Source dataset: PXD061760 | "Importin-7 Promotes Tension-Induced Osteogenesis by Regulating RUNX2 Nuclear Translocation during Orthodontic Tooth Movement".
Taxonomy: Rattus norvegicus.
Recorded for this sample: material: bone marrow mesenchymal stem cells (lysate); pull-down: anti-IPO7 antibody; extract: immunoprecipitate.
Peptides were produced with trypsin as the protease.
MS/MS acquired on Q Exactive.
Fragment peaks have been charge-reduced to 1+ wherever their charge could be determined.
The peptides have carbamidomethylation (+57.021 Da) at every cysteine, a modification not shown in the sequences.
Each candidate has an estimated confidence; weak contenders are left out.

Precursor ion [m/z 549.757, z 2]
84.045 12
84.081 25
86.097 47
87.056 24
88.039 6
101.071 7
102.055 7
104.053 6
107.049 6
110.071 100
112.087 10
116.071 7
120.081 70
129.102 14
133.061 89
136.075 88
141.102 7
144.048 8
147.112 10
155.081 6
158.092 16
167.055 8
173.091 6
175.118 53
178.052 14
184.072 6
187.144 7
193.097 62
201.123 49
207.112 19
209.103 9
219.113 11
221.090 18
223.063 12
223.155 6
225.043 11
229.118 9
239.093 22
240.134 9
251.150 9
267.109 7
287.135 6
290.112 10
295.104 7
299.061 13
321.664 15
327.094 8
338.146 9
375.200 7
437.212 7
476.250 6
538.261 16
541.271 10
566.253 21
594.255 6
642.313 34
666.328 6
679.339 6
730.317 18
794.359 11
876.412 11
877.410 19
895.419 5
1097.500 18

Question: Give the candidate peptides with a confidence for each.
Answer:
#1 DLEAHIDTAN, probability 0.99

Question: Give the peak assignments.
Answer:
| m/z | ion |
|---|---|
| 133.061 | y1 |
| 229.118 | b2 |
| 566.253 | b5 |
| 679.339 | b6 |
| 794.359 | b7 |
| 895.419 | b8 |
| 287.135 | y3-H2O |
| 877.410 | b8-H2O |
| 88.039 | a1 |
| 201.123 | a2 |
| 538.261 | a5 |
| 338.146 | int. EAH |
| 437.212 | int. AHID |
| 84.045 | Imm-E-H2O |
| 86.097 | Imm-L/I |
| 87.056 | Imm-N |
| 102.055 | Imm-E |
| 110.071 | Imm-H |

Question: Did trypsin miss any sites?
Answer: No missed cleavages.

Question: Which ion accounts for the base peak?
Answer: m/z 110.071 represents Imm-H, namely the immonium ion of histidine.

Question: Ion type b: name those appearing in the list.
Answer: b2, b5, b6, b7 and b8.

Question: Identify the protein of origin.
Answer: Myosin-9 (Myh9, Q62812), residues 1622 to 1631.